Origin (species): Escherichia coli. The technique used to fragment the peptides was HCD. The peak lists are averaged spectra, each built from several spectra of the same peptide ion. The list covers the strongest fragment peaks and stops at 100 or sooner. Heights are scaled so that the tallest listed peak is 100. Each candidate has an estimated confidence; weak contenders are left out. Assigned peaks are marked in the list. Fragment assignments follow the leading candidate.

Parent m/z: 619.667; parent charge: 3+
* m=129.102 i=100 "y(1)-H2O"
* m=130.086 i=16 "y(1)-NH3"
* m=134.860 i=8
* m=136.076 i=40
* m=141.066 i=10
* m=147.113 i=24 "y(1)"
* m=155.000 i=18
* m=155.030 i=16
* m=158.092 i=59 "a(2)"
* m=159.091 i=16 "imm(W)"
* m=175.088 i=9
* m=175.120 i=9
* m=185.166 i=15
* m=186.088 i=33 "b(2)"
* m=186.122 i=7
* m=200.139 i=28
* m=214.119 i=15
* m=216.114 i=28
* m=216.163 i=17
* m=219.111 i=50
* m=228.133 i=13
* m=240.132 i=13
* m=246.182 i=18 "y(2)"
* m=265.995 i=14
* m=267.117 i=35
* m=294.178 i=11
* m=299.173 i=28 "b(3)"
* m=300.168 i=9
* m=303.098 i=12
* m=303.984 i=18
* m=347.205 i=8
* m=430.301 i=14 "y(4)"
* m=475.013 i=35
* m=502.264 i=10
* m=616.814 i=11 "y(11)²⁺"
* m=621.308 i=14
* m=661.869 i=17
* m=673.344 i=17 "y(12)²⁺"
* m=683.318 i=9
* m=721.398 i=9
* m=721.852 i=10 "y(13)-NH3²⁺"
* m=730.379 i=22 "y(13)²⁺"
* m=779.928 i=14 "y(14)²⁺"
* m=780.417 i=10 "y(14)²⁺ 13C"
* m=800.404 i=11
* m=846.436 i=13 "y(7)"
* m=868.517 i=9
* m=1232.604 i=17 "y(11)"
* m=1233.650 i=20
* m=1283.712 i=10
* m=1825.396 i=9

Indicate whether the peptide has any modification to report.
No, none to report.

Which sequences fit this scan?
NALVNLGNSKDWDALVK
Posterior probability: 0.99

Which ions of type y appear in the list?
y1, y2, y4, y7, y11, y12, y13 and y14.

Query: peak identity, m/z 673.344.
The m/z 673.344 peak is y(12)²⁺, meaning the last 12 residues (LGNSKDWDALVK), charge 2+.

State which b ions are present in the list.
b2 and b3.